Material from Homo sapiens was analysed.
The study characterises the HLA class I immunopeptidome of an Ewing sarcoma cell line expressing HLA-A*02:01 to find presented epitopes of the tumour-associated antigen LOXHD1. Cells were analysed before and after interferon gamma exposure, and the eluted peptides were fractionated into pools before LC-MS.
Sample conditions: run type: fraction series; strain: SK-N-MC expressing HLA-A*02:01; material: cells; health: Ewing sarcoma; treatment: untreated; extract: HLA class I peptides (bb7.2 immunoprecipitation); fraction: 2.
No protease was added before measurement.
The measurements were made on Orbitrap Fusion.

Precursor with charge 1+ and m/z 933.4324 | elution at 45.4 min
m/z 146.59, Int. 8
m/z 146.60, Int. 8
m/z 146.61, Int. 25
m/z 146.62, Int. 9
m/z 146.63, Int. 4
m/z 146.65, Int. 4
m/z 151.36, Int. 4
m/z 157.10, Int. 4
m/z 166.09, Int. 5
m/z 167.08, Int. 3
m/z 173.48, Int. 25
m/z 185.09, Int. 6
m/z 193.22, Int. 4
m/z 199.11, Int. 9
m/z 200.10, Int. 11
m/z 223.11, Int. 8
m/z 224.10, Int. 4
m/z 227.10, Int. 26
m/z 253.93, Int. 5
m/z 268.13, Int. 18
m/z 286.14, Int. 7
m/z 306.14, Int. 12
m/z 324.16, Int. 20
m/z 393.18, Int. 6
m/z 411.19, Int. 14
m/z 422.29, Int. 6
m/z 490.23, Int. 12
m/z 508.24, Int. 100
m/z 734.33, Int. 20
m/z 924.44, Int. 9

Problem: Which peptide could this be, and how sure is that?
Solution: AQPEPSTGF
Probability correct: 0.99

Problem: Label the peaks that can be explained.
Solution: 157.10 is internal PS-CO; 166.09 is y1; 167.08 is internal PS-H2O; 185.09 is internal PS; 199.11 is internal PE-CO; 200.10 is b2; 223.11 is y2; 227.10 is internal PE; 268.13 is internal PST-H2O; 286.14 is internal PST; 306.14 is y3-H2O; 324.16 is y3; 393.18 is y4-H2O; 411.19 is y4; 490.23 is y5-H2O; 508.24 is y5; 734.33 is y7